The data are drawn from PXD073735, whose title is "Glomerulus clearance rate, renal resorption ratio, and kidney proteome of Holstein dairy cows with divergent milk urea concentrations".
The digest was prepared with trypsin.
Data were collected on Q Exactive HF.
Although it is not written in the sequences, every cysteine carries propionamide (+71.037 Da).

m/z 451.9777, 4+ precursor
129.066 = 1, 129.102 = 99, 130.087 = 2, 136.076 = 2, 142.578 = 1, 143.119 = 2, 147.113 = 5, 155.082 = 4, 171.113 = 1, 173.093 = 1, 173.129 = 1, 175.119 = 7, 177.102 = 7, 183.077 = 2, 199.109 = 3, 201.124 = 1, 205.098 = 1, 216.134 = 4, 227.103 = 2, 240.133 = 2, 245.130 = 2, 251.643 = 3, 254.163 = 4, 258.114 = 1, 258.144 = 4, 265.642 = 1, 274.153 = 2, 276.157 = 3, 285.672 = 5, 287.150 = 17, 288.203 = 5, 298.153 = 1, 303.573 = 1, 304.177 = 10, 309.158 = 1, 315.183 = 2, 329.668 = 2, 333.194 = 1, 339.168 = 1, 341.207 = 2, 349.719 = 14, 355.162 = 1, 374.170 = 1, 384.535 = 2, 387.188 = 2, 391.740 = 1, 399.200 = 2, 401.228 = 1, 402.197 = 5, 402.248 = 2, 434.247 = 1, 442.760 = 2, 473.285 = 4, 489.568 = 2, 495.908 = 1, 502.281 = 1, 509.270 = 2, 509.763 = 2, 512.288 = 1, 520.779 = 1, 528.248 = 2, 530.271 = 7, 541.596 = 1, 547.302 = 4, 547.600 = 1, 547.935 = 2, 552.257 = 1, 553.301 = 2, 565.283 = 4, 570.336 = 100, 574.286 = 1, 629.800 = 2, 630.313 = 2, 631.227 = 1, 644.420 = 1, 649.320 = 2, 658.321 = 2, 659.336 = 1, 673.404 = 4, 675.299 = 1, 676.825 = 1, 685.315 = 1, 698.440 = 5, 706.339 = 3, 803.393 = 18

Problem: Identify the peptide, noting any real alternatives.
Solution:
  FRPEQESKPGPFEEK, probability 99%

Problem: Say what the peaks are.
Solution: 147.11: y1 | 276.16: y2 | 649.32: y5 | 706.34: y6 | 803.39: y7 | 402.20: y7(2+) | 509.76: y9(2+) | 574.29: y10(2+) | 304.18: b2 | 401.23: b3 | 530.27: b4 | 265.64: b4(2+) | 658.32: b5 | 329.67: b5(2+) | 129.10: y1-18 | 130.09: y1-17 | 258.14: y2-18 | 387.19: y3-18 | 565.28: y10-18(2+) | 629.80: y11-17(2+) | 287.15: b2-17 | 355.16: int(PEQ) | 374.17: int(PFE) | 399.20: int(PGPF) | 528.25: int(PGPFE)

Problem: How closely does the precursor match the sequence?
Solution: m/z calculated: 451.9771. Resulting error: +1.4 ppm.